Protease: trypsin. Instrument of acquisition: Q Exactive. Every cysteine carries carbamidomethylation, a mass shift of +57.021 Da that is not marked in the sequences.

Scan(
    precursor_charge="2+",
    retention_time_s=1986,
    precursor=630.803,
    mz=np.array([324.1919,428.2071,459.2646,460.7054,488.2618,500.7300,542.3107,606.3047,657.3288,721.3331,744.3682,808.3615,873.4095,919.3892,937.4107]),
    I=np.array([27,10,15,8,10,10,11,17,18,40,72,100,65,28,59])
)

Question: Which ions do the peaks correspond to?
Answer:
* 459.2646 = y4+
* 606.3047 = y5+ +M[Oxidation]
* 721.3331 = y6+ +D
* 808.3615 = y7+ +S
* 937.4107 = y8+ +E
* 324.1919 = b3+ +[Gln->pyro-Glu]-QLV
* 657.3288 = y6-CH4SO+
* 744.3682 = y7-CH4SO+
* 873.4095 = y8-CH4SO+
* 919.3892 = y8-H2O+

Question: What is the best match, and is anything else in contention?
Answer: [Gln->pyro-Glu]-QLVESDM[Oxidation]NGLR (very high, 99%)

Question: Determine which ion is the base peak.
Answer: The peak at m/z 808.3615 is the ion y7+, which here means the last 7 residues (SDMNGLR), charge 1+.

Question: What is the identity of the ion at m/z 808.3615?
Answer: The peak at m/z 808.3615 belongs to y7+, i.e. the last 7 residues (SDMNGLR), charge 1+.

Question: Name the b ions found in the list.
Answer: b3.

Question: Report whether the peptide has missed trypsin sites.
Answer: It has none.